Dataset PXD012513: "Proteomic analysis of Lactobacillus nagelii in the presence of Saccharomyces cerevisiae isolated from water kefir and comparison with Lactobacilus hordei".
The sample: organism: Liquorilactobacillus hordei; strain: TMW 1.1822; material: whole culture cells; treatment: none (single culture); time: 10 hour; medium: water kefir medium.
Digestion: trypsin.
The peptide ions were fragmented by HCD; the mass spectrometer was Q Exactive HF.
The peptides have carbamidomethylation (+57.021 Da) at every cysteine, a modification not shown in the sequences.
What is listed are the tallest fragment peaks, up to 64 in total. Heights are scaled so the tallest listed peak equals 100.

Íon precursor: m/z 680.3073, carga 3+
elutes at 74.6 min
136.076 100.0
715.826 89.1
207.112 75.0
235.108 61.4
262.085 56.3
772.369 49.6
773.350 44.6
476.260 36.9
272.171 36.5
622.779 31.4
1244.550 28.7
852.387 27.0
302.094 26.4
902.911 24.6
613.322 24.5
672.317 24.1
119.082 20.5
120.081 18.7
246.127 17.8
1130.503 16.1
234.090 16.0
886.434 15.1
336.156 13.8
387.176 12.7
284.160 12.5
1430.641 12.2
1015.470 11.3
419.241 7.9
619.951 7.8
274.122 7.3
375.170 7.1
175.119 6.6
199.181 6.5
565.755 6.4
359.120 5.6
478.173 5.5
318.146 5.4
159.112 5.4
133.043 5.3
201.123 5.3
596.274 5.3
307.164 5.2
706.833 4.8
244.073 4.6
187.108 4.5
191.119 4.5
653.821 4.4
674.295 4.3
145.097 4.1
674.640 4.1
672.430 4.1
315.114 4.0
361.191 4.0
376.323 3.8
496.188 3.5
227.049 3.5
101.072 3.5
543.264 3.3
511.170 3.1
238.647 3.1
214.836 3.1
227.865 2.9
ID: YATCISVNDEICHGFPR
Reliability: near certain, 99%
Mods: only the fixed ones | Formula: C87H131N25O28S2 | Intensity explained: 88% | Bond coverage: 15 of 16
Ions assigned: 136.076 -> immonium Y | 715.826 -> y12(2+) | 207.112 -> a2 | 235.108 -> b2 | 262.085 -> int(TC) | 772.369 -> y13(2+) | 773.350 -> y6 | 476.260 -> y4 | 272.171 -> y2 | 622.779 -> y10(2+) | 1244.550 -> y10 | 852.387 -> y14(2+) | 902.911 -> y15(2+) | 613.322 -> y5 | 672.317 -> y11(2+) | 120.081 -> immonium F | 246.127 -> int(CI-CO) | 1130.503 -> y9 | 234.090 -> int(TC-CO) | 886.434 -> y7 | 336.156 -> b3 | 387.176 -> y6(2+) | 1430.641 -> y12 | 1015.470 -> y8 | 419.241 -> y3 | 274.122 -> int(CI) | 375.170 -> int(TCI) | 175.119 -> y1 | 565.755 -> y9(2+) | 359.120 -> int(NDE) | 478.173 -> b4-H2O | 318.146 -> b3-H2O | 159.112 -> int(SV-CO) | 133.043 -> immonium C(cam) | 201.123 -> int(IS) | 307.164 -> y5(2+) | 706.833 -> y12-H2O(2+) | 244.073 -> int(TC-H2O) | 187.108 -> int(SV) | 674.295 -> prec-H2O(3+) | 674.640 -> prec-NH3(3+) | 496.188 -> b4